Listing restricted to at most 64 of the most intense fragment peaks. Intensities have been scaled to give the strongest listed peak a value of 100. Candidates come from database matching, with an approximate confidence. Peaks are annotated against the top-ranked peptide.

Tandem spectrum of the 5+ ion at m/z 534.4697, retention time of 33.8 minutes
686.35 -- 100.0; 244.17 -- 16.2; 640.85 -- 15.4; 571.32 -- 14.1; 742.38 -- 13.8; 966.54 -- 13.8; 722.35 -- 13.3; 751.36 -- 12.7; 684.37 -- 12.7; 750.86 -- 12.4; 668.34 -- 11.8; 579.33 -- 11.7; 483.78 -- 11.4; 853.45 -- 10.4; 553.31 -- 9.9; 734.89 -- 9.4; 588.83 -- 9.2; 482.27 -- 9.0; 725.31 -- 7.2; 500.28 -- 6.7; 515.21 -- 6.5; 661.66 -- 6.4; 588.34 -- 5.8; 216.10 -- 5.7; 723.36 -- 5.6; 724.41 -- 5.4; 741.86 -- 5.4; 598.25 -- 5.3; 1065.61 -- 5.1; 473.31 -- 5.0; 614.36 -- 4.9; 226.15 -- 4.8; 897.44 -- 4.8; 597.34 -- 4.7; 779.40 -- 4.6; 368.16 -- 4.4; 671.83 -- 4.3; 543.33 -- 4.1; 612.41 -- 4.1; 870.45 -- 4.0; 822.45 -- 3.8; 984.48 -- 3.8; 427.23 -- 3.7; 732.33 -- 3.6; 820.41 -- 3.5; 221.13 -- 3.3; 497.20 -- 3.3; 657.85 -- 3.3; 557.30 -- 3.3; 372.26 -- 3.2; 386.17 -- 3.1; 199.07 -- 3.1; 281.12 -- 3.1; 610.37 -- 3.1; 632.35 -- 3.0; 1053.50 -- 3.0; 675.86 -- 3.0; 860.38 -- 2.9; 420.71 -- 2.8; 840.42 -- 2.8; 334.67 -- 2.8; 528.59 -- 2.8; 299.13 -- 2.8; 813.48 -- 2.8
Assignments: 244.17 -> y2, 372.26 -> y3, 473.31 -> y4, 724.41 -> y6, 853.45 -> y7, 427.23 -> y7^2, 966.54 -> y8, 483.78 -> y8^2, 1065.61 -> y9, 640.85 -> y11^2, 684.37 -> y12^2, 734.89 -> y13^2, 661.66 -> y19^3, 500.28 -> b4, 571.32 -> b5, 686.35 -> b6, 840.42 -> b8, 420.71 -> b8^2, 897.44 -> b9, 984.48 -> b10, 226.15 -> y2-18, 588.34 -> y10-18^2, 588.83 -> y10-17^2, 675.86 -> y12-17^2, 482.27 -> b4-18, 553.31 -> b5-18, 668.34 -> b6-18, 334.67 -> b6-18^2, 1053.50 -> b11-18, 543.33 -> a5, 216.10 -> int SQ, 299.13 -> int PGGS, 386.17 -> int PGGSS, 515.21 -> int PGGSSE
Match: ERLTADPGGSSETSSQVLENHTKPK
Assignment confidence: near certain, 99%
Calculated monoisotopic mass: 2667.3100 Da | Share of listed intensity explained: 67% | From protein: DNA repair protein complementing XP-C cells (XPC, Q01831) | Position in protein: 337-361 | Species: Homo sapiens

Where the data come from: The specimen is from Homo sapiens. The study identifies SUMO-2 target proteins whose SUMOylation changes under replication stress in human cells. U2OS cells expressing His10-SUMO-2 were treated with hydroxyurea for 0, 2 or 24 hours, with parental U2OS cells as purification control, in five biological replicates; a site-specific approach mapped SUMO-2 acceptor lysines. Conditions of this sample: strain: U2OS; treatment: untreated; time: 0 h; extract: His10-SUMO-2 conjugate purification (denaturing). Enzyme: trypsin. Frag. method: HCD.